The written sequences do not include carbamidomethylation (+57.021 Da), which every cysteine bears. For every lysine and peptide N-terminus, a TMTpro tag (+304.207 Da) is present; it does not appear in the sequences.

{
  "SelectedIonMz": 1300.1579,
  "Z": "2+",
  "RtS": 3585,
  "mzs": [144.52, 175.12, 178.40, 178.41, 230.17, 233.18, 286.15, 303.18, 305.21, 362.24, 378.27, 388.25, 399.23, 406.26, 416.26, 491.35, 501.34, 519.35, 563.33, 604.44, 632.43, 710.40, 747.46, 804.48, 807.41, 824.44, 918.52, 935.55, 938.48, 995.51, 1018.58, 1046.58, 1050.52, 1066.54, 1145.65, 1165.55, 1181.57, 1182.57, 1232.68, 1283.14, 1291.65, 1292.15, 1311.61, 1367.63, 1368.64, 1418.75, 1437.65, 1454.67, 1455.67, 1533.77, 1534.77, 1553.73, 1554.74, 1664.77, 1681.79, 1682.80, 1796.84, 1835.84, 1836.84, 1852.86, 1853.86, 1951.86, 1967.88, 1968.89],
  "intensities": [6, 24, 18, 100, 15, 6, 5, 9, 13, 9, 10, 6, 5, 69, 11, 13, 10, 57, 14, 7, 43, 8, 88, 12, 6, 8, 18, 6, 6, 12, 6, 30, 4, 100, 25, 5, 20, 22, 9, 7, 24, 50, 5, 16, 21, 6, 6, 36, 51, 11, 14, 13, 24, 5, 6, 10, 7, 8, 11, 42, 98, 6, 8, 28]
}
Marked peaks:
y1 +R	175.12
y2 +Q	303.18
y3 +L	416.26
y4 +F	563.33
y5 +F	710.40
y6 +N	824.44
y7 +N	938.48
y8 +G	995.51
y9 +A	1066.54
y10 +D	1181.57
y12 +GE	1367.63
y13 +S	1454.67
y14 +V	1553.73
y15 +Q	1681.79
y17 +GN	1852.86
y18 +D	1967.88
b1 +T	406.26
b2 +I	519.35
b3 +I	632.43
b4 +D	747.46
b5 +G	804.48
b6 +N	918.52
b7 +Q	1046.58
b8 +V	1145.65
b9 +S	1232.68
b11 +GE	1418.75
b12 +D	1533.77
y2-NH3	286.15
y3-NH3	399.23
y6-NH3	807.41
y13-NH3	1437.65
y15-NH3	1664.77
y17-NH3	1835.84
b2-H2O	501.34
a1	378.27
a2	491.35
a3	604.44
a7	1018.58
parent-NH3++	1291.65
tag ion	305.21
y10 13C	1182.57
parent-NH3++ 13C	1292.15
y12 13C	1368.64
y13 13C	1455.67
b12 13C	1534.77
y14 13C	1554.74
y15 13C	1682.80
y17-NH3 13C	1836.84
ID: TIIDGNQVSGEDAGNNFFLQR
Estimated probability: 0.99
PTMs: only the fixed ones
Chemical formula: C106[13C]7H176N30[15N]2O38
Precursor mass error: +0.5 ppm
Backbone bonds with an ion: 19 of 20
Source protein: NEDD8-activating enzyme E1 regulatory subunit (NAE1, Q13564)
Location: 58-78
Taxon: Homo sapiens
Peptide ends: one end was not made by the enzyme
Order taken from the database: G10-E11

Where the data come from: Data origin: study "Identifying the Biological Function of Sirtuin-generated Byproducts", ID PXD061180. Sample from Homo sapiens. Sample conditions: strain: HCT116; material: cell lysate; extract: soluble fraction after 48-58 °C heat gradient; multiplexed treatments: water control, O-acetyl-ADP-ribose, ADP-ribose, nicotinamide, NAD, AMP (1 mM each). The digesting enzyme was trypsin. Instrument used: Orbitrap Fusion Lumos. Fragmentation used: HCD.